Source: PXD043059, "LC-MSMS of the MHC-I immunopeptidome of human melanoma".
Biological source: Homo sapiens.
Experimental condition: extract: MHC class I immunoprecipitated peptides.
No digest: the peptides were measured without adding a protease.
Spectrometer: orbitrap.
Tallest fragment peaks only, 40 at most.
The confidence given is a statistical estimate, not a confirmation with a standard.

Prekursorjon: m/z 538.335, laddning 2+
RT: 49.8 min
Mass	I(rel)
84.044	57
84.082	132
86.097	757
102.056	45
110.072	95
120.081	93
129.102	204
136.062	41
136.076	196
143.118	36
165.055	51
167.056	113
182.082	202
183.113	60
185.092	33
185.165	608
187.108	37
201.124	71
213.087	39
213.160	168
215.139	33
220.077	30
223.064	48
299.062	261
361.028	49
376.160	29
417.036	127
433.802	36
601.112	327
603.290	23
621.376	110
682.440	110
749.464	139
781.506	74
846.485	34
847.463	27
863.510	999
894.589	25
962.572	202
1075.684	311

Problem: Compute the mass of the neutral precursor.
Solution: Applying (m/z − 1.00728) × 2 yields 1074.655 Da.

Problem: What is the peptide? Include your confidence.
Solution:
1) LVNKRIGLY (confidence 0.99)

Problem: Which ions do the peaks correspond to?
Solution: 84.082 [immonium K-NH3], 86.097 [immonium L/I], 136.076 [immonium Y], 182.082 [y1], 185.165 [a2], 213.160 [b2], 621.376 [y5], 749.464 [y6], 781.506 [b7], 846.485 [y7-NH3], 863.510 [y7], 894.589 [b8], 962.572 [y8]